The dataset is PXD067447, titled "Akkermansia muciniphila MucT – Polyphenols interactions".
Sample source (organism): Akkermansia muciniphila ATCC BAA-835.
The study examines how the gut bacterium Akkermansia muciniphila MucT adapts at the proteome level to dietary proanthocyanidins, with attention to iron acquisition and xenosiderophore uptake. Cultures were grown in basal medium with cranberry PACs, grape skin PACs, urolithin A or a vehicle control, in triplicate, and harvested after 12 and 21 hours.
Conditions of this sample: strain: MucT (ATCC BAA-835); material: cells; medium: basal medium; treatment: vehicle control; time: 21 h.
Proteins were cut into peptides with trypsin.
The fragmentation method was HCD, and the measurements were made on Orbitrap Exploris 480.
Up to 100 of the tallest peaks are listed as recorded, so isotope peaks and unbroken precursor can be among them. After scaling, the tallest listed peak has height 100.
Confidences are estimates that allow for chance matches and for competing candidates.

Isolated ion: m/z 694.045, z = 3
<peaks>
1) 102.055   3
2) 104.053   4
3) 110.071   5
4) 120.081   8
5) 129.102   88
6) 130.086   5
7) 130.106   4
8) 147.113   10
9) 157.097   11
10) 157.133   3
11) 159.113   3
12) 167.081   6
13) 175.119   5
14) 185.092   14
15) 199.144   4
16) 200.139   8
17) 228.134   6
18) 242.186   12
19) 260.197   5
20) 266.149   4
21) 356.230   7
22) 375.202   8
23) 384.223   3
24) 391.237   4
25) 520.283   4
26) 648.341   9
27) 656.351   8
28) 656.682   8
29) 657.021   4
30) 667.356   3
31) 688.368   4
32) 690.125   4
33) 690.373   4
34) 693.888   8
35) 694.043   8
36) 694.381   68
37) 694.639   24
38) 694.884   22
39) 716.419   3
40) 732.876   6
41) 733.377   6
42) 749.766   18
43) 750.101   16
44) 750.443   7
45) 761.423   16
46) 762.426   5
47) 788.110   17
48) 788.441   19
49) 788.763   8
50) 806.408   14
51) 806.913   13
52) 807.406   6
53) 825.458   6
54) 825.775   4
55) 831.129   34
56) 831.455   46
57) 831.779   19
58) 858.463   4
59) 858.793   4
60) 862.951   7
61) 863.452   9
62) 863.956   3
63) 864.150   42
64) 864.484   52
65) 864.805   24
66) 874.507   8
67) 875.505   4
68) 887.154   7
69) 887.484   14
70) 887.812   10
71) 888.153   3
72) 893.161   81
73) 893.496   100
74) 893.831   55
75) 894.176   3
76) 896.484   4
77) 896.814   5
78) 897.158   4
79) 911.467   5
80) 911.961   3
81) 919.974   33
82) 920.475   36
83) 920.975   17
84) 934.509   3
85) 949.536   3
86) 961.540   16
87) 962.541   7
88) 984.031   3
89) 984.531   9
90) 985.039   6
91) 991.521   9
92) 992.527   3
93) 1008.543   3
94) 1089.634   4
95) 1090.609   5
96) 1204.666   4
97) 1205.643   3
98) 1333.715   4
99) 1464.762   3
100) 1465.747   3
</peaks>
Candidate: LKNLFMEDKSIIQEMIK
Reliability: very high
Elemental formula: C93H158N22O27S2; Intensity explained: 34%; Bond coverage: 16 of 16; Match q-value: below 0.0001; Neutral mass: 2079.113 Da
Explained peaks: imm. E 102.06; imm. M 104.05; imm. F 120.08; y1-H2O 129.10; y1-NH3 130.09; y1-H2O 13C 130.11; y1 147.11; b2 242.19; y2 260.20; b3 356.23; internal NLF 375.20; y3 391.24; y4 520.28; y5 648.34; y16 3+ 656.35; y16 3+ 13C 656.68; y16 3+ 13C2 657.02; y11 2+ 667.36; parent-NH3 3+ 688.37; parent 3+ 694.04; y12 2+ 732.88; y12 2+ 13C 733.38; y6 761.42; y6 13C 762.43; y13 2+ 806.41; y13 2+ 13C 806.91; b7-H2O 858.46; y14 2+ 862.95; y14 2+ 13C 863.45; y14 2+ 13C2 863.96; y7 874.51; y7 13C 875.51; y15-NH3 2+ 911.47; y15-NH3 2+ 13C 911.96; y15 2+ 919.97; y15 2+ 13C 920.48; y15 2+ 13C2 920.98; y8 961.54; y8 13C 962.54; y16 2+ 984.03; y9 1089.63; y10 1204.67; y11 1333.72; y12 1464.76